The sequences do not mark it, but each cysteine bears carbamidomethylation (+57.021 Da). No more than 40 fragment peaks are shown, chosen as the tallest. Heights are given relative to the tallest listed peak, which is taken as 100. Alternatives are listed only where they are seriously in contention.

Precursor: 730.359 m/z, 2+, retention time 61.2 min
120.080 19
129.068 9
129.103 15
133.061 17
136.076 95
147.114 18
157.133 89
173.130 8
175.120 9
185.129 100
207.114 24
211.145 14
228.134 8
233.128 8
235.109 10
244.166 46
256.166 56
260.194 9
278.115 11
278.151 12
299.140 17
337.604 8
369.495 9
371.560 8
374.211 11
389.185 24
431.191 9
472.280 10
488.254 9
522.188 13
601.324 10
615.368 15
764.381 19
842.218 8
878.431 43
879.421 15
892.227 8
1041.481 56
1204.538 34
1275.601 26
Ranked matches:
1. ALAYYNYEDLPK (near certain)
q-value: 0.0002
Peak labels:
120.080 19 ?
129.068 9 ?
129.103 15 y(1)-H2O
133.061 17 ?
136.076 95 Y immonium
147.114 18 y(1)
157.133 89 a(2)
173.130 8 ?
175.120 9 ?
185.129 100 b(2)
207.114 24 internal AY-CO
211.145 14 internal LP
228.134 8 ?
233.128 8 ?
235.109 10 internal AY
244.166 46 y(2)
256.166 56 b(3)
260.194 9 ?
278.115 11 internal YN
278.151 12 ?
299.140 17 ?
337.604 8 ?
369.495 9 ?
371.560 8 ?
374.211 11 ?
389.185 24 ?
431.191 9 ?
472.280 10 y(4)
488.254 9 ?
522.188 13 internal NYED
601.324 10 y(5)
615.368 15 ?
764.381 19 y(6)
842.218 8 ?
878.431 43 y(7)
879.421 15 ?
892.227 8 ?
1041.481 56 y(8)
1204.538 34 y(9)
1275.601 26 y(10)

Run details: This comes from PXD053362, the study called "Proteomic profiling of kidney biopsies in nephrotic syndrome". The sample is from Homo sapiens. Experimental condition: material: laser-microdissected kidney biopsy tissue (FFPE); clinical group: idiopathic nephrotic syndrome. Digestion protease: trypsin. Note that the data were acquired on Orbitrap Exploris 480 with HCD fragmentation.